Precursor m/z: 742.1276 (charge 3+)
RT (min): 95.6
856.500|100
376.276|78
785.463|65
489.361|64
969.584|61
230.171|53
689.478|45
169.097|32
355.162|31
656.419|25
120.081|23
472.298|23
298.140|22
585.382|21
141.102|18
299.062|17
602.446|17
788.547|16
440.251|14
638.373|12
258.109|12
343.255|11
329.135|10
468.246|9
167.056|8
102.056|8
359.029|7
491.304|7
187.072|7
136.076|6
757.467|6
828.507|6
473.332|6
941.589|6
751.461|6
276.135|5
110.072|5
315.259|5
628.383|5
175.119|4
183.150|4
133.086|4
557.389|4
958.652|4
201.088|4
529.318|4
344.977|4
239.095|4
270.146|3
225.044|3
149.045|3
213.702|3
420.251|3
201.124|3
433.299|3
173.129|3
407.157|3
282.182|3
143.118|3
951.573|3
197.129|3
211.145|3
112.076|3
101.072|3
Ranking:
1. (tmt)-IEIAEAIPAEGLVSILK(tmt), probability 99%
Modified residues: a TMT 6/10/11-plex tag on the N-terminus and a TMT 6/10/11-plex tag on K17 | Formula: C97[13C]8H180N20[15N]2O29 | Explained intensity: 81% | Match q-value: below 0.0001 | Protein's organism: Mus musculus | Order not shown by the fragments: P8-E10, G11-L12
Peak identities: 856.500 [b6], 376.276 [y1], 785.463 [b5], 489.361 [y2], 969.584 [b7], 230.171 [intact tag], 689.478 [y4], 169.097 [int. PA], 355.162 [int. PAEG], 656.419 [b4], 472.298 [b2], 298.140 [int. PAE], 585.382 [b3], 141.102 [int. PA-CO], 602.446 [y3], 788.547 [y5], 258.109 [int. AEG], 343.255 [b1], 468.246 [int. PAEGL], 102.056 [immonium E], 187.072 [int. EG], 757.467 [a5], 828.507 [a6], 941.589 [a7], 315.259 [a1], 183.150 [int. IP-CO], 557.389 [a3], 958.652 [y7], 201.088 [int. AE], 201.124 [int. SI], 173.129 [int. SI-CO], 282.182 [int. AIP], 951.573 [b7-H2O], 211.145 [int. IP]

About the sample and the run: Organism of origin: Mus musculus. Sample conditions: material: skeletal muscle. The peptides come from proteins digested with trypsin. What were the spectra measured on? Q Exactive HF.